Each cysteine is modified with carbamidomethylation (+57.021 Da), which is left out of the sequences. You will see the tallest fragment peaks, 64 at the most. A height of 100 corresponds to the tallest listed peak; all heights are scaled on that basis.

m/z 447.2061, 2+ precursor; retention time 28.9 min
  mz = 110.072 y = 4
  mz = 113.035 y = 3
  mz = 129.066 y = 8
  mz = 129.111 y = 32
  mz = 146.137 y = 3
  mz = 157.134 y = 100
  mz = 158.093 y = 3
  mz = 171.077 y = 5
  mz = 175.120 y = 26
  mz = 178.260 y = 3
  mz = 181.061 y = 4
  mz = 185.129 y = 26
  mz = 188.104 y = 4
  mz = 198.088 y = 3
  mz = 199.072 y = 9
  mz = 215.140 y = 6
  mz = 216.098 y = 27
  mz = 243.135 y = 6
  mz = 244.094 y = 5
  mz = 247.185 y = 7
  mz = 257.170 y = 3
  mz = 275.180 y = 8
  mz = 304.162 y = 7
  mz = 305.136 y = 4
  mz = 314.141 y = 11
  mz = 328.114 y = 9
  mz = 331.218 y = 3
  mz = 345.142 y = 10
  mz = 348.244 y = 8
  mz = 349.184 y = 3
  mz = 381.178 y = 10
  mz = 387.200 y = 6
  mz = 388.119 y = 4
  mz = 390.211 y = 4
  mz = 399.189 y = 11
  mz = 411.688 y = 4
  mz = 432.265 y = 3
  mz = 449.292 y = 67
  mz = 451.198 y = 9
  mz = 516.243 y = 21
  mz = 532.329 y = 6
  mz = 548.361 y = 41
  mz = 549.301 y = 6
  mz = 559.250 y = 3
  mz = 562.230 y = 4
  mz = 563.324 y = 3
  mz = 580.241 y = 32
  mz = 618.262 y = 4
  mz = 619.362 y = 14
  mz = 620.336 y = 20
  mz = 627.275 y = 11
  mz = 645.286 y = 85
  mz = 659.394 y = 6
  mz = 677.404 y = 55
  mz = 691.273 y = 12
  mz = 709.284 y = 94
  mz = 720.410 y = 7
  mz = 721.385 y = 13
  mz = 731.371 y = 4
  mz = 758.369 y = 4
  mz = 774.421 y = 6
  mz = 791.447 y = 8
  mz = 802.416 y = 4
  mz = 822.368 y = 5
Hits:
1. ALEEM[+15.9949]ER: secure, 99%
PTMs: oxidation on M5
Theoretical neutral mass: 892.3960 Da
Mass error: +1.8 ppm
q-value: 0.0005
From protein: Glutamate synthase [NADPH] large chain (gltB, Q2K4B4)
Position in protein: 1559-1565
Observed mass: 892.398 Da
Ion assignments: 157.134 a2, 709.284 y5, 645.286 y5-CH4SO, 580.241 y4, 185.129 b2, 175.120 y1, 516.243 y4-CH4SO, 691.273 y5-H2O, 451.198 y3, 304.162 y2, 387.200 y3-CH4SO, 822.368 y6, 758.369 y6-CH4SO, 562.230 y4-H2O, 411.688 y6^2, 158.093 y1-NH3

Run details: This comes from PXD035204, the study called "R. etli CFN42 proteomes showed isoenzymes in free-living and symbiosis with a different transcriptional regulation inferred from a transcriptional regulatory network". The origin of the sample is Rhizobium etli CFN 42. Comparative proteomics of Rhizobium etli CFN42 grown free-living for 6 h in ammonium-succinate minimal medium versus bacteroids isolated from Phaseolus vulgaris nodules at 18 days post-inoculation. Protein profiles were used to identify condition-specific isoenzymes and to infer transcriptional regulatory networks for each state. Cells lysed in urea/CHAPS, reduced, alkylated with IAA, ethanol-precipitated, lysines chemically acetylated, trypsin-digested, SDC removed; nano-LC-MS/MS on Orbitrap, MaxQuant label-free identification. Sample details: strain: CFN42; material: free-living cells; setting: free-living culture; time: 6 h growth; medium: minimal medium with ammonium chloride and succinate. Digestion: trypsin. Fragmentation by HCD; spectra measured on LTQ.